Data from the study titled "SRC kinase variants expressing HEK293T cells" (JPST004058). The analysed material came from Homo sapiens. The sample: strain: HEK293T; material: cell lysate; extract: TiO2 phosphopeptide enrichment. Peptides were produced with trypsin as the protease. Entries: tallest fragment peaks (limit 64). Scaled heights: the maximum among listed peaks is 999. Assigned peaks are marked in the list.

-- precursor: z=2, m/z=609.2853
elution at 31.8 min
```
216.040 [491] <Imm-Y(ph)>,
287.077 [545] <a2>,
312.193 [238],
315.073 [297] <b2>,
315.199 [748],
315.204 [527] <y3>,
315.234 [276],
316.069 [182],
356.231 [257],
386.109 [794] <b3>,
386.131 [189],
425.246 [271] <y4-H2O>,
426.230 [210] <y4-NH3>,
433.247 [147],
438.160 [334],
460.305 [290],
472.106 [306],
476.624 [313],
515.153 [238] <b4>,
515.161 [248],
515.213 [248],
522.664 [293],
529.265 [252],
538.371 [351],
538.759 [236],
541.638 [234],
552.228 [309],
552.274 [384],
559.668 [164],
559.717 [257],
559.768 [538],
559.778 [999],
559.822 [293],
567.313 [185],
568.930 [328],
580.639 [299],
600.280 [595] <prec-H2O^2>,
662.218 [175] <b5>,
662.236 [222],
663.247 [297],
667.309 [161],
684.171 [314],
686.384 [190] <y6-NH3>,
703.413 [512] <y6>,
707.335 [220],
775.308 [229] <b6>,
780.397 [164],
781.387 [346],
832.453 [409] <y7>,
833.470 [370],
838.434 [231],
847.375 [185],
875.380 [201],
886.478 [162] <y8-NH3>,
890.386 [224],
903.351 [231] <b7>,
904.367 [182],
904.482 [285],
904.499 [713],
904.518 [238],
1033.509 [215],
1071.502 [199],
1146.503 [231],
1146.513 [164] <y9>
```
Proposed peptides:
1. AY(+79.97)AEFLQPAK | confident
Mods: phosphorylation on Y2; Molecular formula: C54H81N12O18P; Theoretical neutral mass: 1216.5529 Da; Error: +2.5 ppm; Share of listed intensity explained: 30%; Species: Homo sapiens; Stretches of unproven order: P8-K10